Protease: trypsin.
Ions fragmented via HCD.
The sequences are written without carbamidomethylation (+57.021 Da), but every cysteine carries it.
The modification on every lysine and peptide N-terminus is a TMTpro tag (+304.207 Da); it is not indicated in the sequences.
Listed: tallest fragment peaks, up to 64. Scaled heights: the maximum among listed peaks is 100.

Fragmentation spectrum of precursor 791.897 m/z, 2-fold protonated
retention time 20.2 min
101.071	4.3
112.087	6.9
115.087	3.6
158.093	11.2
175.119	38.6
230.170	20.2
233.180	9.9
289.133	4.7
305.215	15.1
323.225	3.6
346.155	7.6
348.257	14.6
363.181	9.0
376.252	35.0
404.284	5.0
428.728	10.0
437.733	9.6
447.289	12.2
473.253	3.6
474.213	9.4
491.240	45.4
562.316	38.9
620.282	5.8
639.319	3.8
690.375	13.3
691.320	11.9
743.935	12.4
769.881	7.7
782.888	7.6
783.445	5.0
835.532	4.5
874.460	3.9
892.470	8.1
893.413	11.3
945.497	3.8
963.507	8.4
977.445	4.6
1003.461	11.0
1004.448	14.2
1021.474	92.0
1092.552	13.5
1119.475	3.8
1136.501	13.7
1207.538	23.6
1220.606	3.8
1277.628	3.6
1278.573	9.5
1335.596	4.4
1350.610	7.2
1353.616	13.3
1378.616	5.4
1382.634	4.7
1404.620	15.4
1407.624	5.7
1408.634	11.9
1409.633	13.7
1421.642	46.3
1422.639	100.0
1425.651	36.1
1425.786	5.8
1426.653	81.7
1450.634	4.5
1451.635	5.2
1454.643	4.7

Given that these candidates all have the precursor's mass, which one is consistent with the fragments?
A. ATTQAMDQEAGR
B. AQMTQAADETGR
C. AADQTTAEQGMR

C; AADQTTAEQGMR. The b and y ion matches total 3 for A, 3 for B and 18 for C.

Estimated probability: 99%
Identified fragments:
immonium Q 101.07
immonium R-NH3 112.09
y1-NH3 158.09
y1 175.12
y2-NH3 289.13
intact tag 305.22
y3-NH3 346.16
a1 348.26
y3 363.18
b1 376.25
b2 447.29
y4-NH3 474.21
y4 491.24
b3 562.32
y5 620.28
b4 690.38
y6 691.32
parent-H2O++ 782.89
b6-H2O 874.46
b6 892.47
y8 893.41
b7-H2O 945.50
b7 963.51
y9-H2O 1003.46
y9-NH3 1004.45
y9 1021.47
b8 1092.55
y10-NH3 1119.48
y10 1136.50
y11 1207.54
b9 1220.61
b10 1277.63